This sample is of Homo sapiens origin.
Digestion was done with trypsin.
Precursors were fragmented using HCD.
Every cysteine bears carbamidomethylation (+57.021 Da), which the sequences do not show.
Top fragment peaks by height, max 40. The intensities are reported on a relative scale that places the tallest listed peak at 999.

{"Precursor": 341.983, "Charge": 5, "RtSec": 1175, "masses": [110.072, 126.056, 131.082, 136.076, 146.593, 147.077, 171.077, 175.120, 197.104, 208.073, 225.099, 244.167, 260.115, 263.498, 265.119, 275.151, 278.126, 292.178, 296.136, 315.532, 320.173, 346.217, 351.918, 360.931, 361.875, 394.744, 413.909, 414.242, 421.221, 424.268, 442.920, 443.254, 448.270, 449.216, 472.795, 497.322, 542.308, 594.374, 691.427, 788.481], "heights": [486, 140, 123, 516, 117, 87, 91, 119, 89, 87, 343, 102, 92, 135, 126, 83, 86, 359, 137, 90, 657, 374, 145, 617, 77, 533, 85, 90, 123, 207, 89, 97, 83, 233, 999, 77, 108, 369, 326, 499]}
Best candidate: RYESSASHPPPRPPK
P(correct): 99%
Modifications: none | Explained intensity: 63% | Backbone bonds with an ion: 8 of 14 | Protein: Protein THEMIS (THEMIS, Q8N1K5) | Species: Homo sapiens
Matched peaks: b2 = 320.17, y7++ = 394.74, Y immonium = 136.08, y7 = 788.48, H immonium = 110.07, y6++ = 346.22, y5 = 594.37, a2 = 292.18, SH internal = 225.10, y6 = 691.43, b3 = 449.22, ASH internal = 296.14, y7+++ = 263.50, a3 = 421.22, y10++ = 542.31, y2 = 244.17, b4-NH3++ = 260.12, SH-CO internal = 197.10, ASH-H2O internal = 278.13, PPPR internal = 448.27, y10+++ = 361.88, y4 = 497.32